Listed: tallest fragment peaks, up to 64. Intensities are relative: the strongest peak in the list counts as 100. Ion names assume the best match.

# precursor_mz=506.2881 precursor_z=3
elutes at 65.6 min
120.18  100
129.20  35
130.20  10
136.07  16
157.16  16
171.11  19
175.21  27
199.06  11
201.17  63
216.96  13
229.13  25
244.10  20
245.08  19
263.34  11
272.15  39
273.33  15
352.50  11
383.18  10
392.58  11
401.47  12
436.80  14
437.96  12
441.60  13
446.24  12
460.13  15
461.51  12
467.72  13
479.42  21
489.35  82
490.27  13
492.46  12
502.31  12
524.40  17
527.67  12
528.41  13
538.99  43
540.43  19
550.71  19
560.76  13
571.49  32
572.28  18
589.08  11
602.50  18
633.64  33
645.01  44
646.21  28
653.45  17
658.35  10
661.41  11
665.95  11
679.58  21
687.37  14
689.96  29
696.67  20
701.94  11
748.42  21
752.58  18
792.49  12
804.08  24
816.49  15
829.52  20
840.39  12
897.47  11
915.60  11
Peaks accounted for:
ion	m/z
y1 +R	175.21
y5	489.35
y6 +L	602.50
y9 +GAV	829.52
y10++ +K	479.42
y12++ +PS	571.49
y13++ +F	645.01
b2 +DL	229.13
b8	816.49
b9 +V	915.60
y1-H2O	157.16
a2	201.17
imm(F)	120.18
y5 13C	490.27
Proposed peptide: DLFPSKGAVLGGLSR
How sure: 99%
Runners-up: nothing close
PTMs: none | Molecular formula: C68H113N19O20 | Theoretical neutral mass: 1515.8409 Da | Source protein: Putative transcriptional regulator, TetR family (KEC54_21235, A0A1P8QQF8) | Residues: 71-85 | Residues the ladder does not order: D1-L2, P4-S5, G7-A8, G11-S14

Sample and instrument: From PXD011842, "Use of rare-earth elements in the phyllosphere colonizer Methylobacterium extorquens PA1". The sample comes from Methylorubrum extorquens PA1. Conditions of this sample: strain: PA1; material: bacterial cells. The proteins were cleaved with trypsin. Fragment spectra were generated by HCD and measured on Orbitrap Fusion. Fragment tolerance: 0.5 m/z.